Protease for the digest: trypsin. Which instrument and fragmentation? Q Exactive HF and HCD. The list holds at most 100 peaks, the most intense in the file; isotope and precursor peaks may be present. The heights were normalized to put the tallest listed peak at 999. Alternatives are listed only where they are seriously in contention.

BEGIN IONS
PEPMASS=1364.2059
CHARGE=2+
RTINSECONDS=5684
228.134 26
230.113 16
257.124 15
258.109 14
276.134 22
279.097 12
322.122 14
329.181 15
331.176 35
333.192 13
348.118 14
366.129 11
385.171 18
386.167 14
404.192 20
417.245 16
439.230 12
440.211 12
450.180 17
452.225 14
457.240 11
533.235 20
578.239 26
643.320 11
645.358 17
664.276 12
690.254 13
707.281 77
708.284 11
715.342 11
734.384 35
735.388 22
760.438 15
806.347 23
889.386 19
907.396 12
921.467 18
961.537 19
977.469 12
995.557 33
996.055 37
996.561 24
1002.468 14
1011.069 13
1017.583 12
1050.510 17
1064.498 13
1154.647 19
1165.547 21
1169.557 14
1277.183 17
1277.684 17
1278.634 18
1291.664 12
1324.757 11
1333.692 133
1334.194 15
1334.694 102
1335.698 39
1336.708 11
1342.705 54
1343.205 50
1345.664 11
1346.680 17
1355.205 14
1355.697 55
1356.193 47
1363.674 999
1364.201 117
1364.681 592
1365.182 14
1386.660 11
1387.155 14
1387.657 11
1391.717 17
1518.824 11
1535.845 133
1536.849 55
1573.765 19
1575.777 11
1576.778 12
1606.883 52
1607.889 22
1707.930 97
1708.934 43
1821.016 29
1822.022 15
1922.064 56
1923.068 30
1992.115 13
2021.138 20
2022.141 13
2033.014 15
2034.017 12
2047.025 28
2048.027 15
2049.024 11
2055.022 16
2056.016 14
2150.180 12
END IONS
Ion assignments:
mz,ion
760.438,y7
1017.583,y9 +TR
1154.647,y10 +H
1324.757,y12 +GL
1535.845,y14 +PN
1606.883,y15 +A
1707.930,y16 +T
1821.016,y17 +I
1922.064,y18 +T
961.537,y18^2
2021.138,y19 +V
1011.069,y19^2
2150.180,y20 +E
1277.183,y23^2 +FQQ
322.122,b2 +(+43.01)-MF
450.180,b3 +Q
578.239,b4 +Q
707.281,b5 +E
806.347,b6 +V
907.396,b7 +T
1573.765,b14
1518.824,y14-NH3
690.254,b5-NH3
889.386,b7-H2O
1002.468,b8-H2O
2047.025,b18-H2O
1355.205,p-H2O^2
1355.697,p-NH3^2
1364.201,p^2
230.113,int(QE-CO)
257.124,int(QQ)
258.109,int(QE)
276.134,int(FQ)
386.167,int(QQE)
404.192,int(FQQ)
533.235,int(FQQE)
708.284,b5 isotope
1277.684,y23^2 isotope
1356.193,p-NH3^2 isotope
1536.849,y14 isotope
1607.889,y15 isotope
1708.934,y16 isotope
1822.022,y17 isotope
1923.068,y18 isotope
2022.141,y19 isotope
2048.027,b18-H2O isotope
2049.024,b18-H2O 2nd isotope
Ranked matches:
  (+43.01)-MFQQEVTITAPNGLHTRPAAQFVK: fairly high
Mods: carbamylation on the N-terminus
Formula: C121H191N35O35S
Calculated monoisotopic mass: 2726.3963 Da
Matched intensity: 33%
Bond coverage: 14 of 23
Observed mass: 2726.397 Da
Residues whose order the peaks leave open: P11-N12, G13-L14, T16-R17, P18-K24